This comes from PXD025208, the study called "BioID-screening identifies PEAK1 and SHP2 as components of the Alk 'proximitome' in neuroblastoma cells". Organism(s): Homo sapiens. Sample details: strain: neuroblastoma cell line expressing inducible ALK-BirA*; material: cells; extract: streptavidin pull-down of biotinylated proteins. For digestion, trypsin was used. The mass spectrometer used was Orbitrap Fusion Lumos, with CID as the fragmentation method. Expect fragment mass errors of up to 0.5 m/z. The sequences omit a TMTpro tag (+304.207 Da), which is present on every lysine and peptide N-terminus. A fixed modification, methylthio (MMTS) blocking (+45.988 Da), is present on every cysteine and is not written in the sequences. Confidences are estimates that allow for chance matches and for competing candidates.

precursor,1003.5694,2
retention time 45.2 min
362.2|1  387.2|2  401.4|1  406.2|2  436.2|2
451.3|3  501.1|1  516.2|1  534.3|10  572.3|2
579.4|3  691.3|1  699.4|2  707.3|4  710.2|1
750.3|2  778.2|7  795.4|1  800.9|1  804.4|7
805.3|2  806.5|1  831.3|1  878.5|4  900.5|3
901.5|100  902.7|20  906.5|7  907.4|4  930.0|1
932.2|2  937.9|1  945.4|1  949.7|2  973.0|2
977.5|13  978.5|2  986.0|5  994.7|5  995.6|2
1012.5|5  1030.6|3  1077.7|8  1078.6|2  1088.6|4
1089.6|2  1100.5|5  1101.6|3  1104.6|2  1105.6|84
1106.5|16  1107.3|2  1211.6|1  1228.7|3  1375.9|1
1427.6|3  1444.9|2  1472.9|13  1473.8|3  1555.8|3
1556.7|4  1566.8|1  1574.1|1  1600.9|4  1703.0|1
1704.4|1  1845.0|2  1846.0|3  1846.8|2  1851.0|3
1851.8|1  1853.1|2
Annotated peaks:
- 451.3: y1 +K
- 579.4: y2 +Q
- 707.3: y3 +Q
- 804.4: y4 +P
- 901.5: y5 +P
- 1100.5: y7 +AQ
- 1228.7: y8 +Q
- 1472.9: y10 +PF
- 1600.9: y11 +Q
- 534.3: b2 +TQ
- 906.5: b5 +PFQ
- 977.5: b6 +A
- 1105.6: b7 +Q
- 1427.6: b10 +PPQ
- 1555.8: b11 +Q
- 1012.5: y6-NH3
- 1088.6: b7-NH3
- 878.5: a5
- 1077.7: a7
- 994.7: parent-H2O(2+)
- 805.3: y4 M+1
- 902.7: y5 M+1
- 907.4: b5 M+1
- 978.5: b6 M+1
- 1089.6: b7-NH3 M+1
- 1101.6: y7 M+1
- 1106.5: b7 M+1
- 1473.8: y10 M+1
Best hit: TQPFQAQPPQQK
ID confidence: 99%
Formula: C78[13C]14H146N20[15N]4O25 | Calculated mass: 2005.1242 Da | Error: +0.0 ppm | Matched intensity: 80% | Protein: Bromodomain adjacent to zinc finger domain protein 2A (BAZ2A, Q9UIF9) | Taxon: Homo sapiens | Neutral mass: 2005.124 Da